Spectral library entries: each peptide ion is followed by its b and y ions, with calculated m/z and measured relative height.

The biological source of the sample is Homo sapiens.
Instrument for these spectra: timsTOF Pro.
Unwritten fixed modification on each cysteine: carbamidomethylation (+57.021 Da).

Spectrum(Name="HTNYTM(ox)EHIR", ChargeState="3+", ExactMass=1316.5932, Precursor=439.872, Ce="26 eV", mz_array=[239.114, 288.203, 309.138, 353.157, 382.655, 425.262, 516.220, 554.305, 572.248, 617.268, 701.340, 802.388, 893.346, 965.451], intensity_array=[276, 507, 335, 999, 320, 453, 330, 900, 64, 271, 246, 266, 251, 148], ann=["b2", "y2", "b5++", "b3", "b6++", "y3", "b4", "y4", "b9++", "b5", "y5", "y6", "b7", "y7"])

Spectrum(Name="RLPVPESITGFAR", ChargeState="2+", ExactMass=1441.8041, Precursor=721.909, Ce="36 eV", mz_array=[270.192, 393.224, 466.314, 551.294, 563.366, 692.409, 751.410, 779.441, 892.525, 977.505, 993.573, 1050.594, 1076.573, 1173.626, 1268.700, 1286.710], intensity_array=[605, 626, 999, 565, 262, 404, 706, 242, 484, 373, 585, 232, 414, 454, 252, 504], ann=["b2", "y3", "b4", "y5", "b5", "b6", "y7", "b7", "b8", "y9", "b9", "b10", "y10", "y11", "b12", "y12"])

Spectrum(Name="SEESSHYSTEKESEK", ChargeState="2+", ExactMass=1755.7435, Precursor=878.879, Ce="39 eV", mz_array=[276.155, 363.187, 657.247, 749.368, 820.311, 1100.511], intensity_array=[999, 911, 210, 648, 473, 368], ann=["y2", "y3", "b6", "y6", "b7", "y9"])

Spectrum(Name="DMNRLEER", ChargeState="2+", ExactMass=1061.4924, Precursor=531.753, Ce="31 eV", mz_array=[247.075, 304.162, 433.204, 517.219, 546.288, 630.303, 759.345, 888.388], intensity_array=[139, 971, 791, 721, 999, 541, 375, 153], ann=["b2", "y2", "y3", "b4", "y4", "b5", "b6", "b7"])

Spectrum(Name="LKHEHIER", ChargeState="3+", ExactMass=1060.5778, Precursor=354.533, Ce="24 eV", mz_array=[304.162, 410.707, 554.305, 645.347, 683.347, 820.406], intensity_array=[182, 854, 818, 672, 418, 999], ann=["y2", "y6++", "y4", "b5", "y5", "y6"])